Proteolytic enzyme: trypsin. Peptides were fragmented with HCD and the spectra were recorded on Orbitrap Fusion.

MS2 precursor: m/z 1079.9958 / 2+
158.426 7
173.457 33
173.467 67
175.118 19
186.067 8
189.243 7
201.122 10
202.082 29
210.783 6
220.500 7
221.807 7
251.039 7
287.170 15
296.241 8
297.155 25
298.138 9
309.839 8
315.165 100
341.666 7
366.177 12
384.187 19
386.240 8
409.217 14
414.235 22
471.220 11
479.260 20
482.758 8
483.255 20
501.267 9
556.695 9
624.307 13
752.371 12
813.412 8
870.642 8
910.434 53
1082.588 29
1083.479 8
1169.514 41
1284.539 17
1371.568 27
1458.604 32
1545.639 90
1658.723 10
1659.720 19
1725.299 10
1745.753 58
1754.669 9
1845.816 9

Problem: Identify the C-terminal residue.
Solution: R = arginine.

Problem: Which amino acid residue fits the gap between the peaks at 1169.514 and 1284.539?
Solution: Observed 115.025, residue mass 115.027, matched to aspartate (D).

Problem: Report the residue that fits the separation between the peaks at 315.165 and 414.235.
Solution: It works out to 99.070, which fits valine (V) (residue mass 99.068).

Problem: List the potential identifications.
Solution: NSLVSISSSDSGDGTQSQSFR, probability 0.99

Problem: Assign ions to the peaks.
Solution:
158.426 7 ?
173.457 33 ?
173.467 67 ?
175.118 19 y1
186.067 8 ?
189.243 7 ?
201.122 10 int SL
202.082 29 b2
210.783 6 ?
220.500 7 ?
221.807 7 ?
251.039 7 ?
287.170 15 a3
296.241 8 ?
297.155 25 b3-H2O
298.138 9 b3-NH3
309.839 8 ?
315.165 100 b3
341.666 7 ?
366.177 12 ?
384.187 19 ?
386.240 8 a4
409.217 14 y3
414.235 22 b4
471.220 11 ?
479.260 20 ?
482.758 8 ?
483.255 20 b5-H2O
501.267 9 b5
556.695 9 ?
624.307 13 y5
752.371 12 y6
813.412 8 ?
870.642 8 ?
910.434 53 y8
1082.588 29 ?
1083.479 8 ?
1169.514 41 y11
1284.539 17 y12
1371.568 27 y13
1458.604 32 y14
1545.639 90 y15
1658.723 10 y16
1659.720 19 y16 isotope
1725.299 10 ?
1745.753 58 y17
1754.669 9 ?
1845.816 9 ?

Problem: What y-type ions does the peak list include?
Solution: y1, y3, y5, y6, y8, y11, y12, y13, y14, y15, y16 and y17.

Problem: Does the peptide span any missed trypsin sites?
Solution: Count: 0.

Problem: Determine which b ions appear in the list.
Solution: b2, b3, b4 and b5.